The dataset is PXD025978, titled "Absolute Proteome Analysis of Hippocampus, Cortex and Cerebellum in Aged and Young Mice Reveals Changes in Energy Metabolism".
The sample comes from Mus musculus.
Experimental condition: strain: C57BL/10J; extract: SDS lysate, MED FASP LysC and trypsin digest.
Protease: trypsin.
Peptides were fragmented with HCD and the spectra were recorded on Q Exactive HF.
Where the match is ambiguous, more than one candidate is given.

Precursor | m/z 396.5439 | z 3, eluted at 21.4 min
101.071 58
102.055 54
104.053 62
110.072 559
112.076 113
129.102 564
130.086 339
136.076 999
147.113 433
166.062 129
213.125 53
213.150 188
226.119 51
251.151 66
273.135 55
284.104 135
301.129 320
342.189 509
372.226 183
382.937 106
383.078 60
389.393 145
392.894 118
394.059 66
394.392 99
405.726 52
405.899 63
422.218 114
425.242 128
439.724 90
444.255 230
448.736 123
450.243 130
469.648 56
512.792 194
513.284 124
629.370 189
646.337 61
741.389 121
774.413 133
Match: YHLQERVDK (good, 90%)
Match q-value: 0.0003
From protein: Choline-phosphate cytidylyltransferase A (Pcyt1a, P49586)
Location: 240-248
Species: Mus musculus
Measured neutral mass: 1186.610 Da
Matched peaks:
101.071  imm(Q)
102.055  imm(E)
110.072  imm(H)
129.102  y1-H2O
130.086  y1-NH3
136.076  imm(Y)
147.113  y1
251.151  internal-HL
273.135  a2
301.129  b2
342.189  y8^3
444.255  y7^2
774.413  y6